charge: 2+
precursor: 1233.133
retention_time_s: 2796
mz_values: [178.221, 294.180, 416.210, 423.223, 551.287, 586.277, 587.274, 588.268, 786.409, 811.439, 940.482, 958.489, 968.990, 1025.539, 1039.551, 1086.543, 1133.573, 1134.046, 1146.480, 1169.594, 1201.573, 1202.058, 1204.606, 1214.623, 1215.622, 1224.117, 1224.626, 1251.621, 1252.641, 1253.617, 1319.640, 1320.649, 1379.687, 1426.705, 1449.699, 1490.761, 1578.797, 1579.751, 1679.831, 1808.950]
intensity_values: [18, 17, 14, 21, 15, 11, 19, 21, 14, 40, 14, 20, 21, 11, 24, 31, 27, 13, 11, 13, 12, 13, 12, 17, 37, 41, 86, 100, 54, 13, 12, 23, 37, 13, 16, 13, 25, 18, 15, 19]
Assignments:
294.180 → y2 +FK
423.223 → y3 +E
551.287 → y4 +Q
811.439 → y6 +FL
1039.551 → y8 +LD
1251.621 → y10 +PD
1578.797 → y13 +AQK
1679.831 → y14 +T
968.990 → y16++ +QE
1025.539 → y17++ +I
416.210 → b4
786.409 → b7 +IQE
958.489 → b9 +TA
1086.543 → b10 +Q
1214.623 → b11 +K
1426.705 → b13 +PD
1490.761 → y12-NH3
940.482 → b9-H2O
1224.117 → p-H2O++
1224.626 → p-NH3++
588.268 → internal PDLDF
Peptide call: LSSQIQETAQKPDLDFLQEFK 0.99
Theoretical neutral mass: 2464.2486 Da | Cleavages seen: 12 of 20 | Residues the ladder does not order: L1-Q4, Q6-E7, P12-D13, L14-D15, F16-L17, F20-K21

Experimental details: Sample details: run type: standard. MS/MS fragmentation: HCD. Material: synthetic peptides.